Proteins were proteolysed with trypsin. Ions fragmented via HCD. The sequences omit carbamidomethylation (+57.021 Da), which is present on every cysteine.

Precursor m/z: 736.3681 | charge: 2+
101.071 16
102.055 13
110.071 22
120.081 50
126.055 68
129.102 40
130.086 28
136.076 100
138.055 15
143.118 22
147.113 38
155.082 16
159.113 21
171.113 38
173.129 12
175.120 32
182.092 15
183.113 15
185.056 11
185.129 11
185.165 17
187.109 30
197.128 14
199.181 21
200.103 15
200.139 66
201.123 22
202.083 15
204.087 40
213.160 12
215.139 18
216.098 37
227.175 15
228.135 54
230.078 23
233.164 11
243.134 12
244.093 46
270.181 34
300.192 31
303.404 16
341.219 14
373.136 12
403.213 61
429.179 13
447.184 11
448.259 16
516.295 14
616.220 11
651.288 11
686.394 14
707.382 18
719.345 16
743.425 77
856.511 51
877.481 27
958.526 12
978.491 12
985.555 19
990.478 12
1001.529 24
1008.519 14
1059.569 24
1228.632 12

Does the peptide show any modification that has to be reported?
Negative.

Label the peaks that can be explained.
y(1): 175.120
y(3): 403.213
y(4): 516.295
y(6): 686.394
y(7): 743.425
y(8): 856.511
y(9): 985.555
y(11): 1228.632
b(2): 244.093
b(5): 616.220
a(2): 216.098
int(IGG): 228.135
int(IGGI): 341.219
int(EDQ): 373.136
imm Q: 101.071
imm E: 102.055

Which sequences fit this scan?
  NEDQEIGGIIPMR | very strong

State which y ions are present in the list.
y1, y3, y4, y6, y7, y8, y9 and y11.

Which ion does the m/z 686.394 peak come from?
It is y(6) at m/z 686.394: the last 6 residues (GIIPMR), charge 1+.

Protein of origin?
Mucin-2 (Muc2, Q80Z19, Mus musculus), residues 2942 to 2954.

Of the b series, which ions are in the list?
b2 and b5.